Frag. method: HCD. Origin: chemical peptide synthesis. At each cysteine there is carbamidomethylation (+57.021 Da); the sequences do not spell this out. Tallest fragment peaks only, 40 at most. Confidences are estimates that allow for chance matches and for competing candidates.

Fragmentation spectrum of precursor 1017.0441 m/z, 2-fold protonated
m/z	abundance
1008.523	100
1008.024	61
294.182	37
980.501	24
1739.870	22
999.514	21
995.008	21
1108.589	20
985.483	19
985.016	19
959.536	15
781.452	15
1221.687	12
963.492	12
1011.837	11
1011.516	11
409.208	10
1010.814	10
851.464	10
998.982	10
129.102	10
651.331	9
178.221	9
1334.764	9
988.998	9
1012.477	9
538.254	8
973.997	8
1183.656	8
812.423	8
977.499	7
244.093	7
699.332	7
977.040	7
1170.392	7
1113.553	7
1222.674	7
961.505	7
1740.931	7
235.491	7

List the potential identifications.
DQLDNLLLKESLLEDFK
Match confidence: 0.99
Lower-ranked matches: nothing close

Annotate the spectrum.
129.102: y1-H2O, 244.093: b2, 294.182: y2, 409.208: y3, 538.254: y4, 651.331: y5, 699.332: b6, 781.452: y13^2, 812.423: b7, 851.464: y7, 959.536: y16^2, 980.501: y8, 1008.024: prec-H2O^2, 1008.523: prec-NH3^2, 1108.589: y9, 1221.687: y10, 1334.764: y11

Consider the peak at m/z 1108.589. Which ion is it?
The peak at m/z 1108.589 belongs to y9, i.e. the last 9 residues (KESLLEDFK), charge 1+.